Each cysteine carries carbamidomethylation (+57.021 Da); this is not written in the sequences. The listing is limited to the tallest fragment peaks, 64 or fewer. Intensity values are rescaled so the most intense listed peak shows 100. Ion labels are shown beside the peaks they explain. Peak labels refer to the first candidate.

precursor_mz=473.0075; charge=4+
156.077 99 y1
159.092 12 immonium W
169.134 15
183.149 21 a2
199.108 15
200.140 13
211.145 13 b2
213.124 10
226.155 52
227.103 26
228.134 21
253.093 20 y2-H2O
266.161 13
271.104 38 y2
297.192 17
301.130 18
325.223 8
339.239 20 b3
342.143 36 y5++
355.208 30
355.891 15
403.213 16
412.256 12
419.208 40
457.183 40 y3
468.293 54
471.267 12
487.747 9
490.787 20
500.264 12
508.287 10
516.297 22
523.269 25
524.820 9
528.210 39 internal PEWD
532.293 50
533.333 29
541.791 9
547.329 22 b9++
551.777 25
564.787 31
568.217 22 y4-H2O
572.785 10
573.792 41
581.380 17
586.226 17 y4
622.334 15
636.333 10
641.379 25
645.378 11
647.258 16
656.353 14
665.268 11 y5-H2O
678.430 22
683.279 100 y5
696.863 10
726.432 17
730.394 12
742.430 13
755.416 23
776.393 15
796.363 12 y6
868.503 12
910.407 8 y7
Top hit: IPKLVYHKNIPEWDH
Confidence: almost certain, 99%
Share of listed intensity explained: 37%
Cleavages seen: 9 of 14
Protein's organism: Mus musculus
Observed mass: 1888.001 Da

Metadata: Digestion enzyme: none used. Note that the instrument was Q Exactive.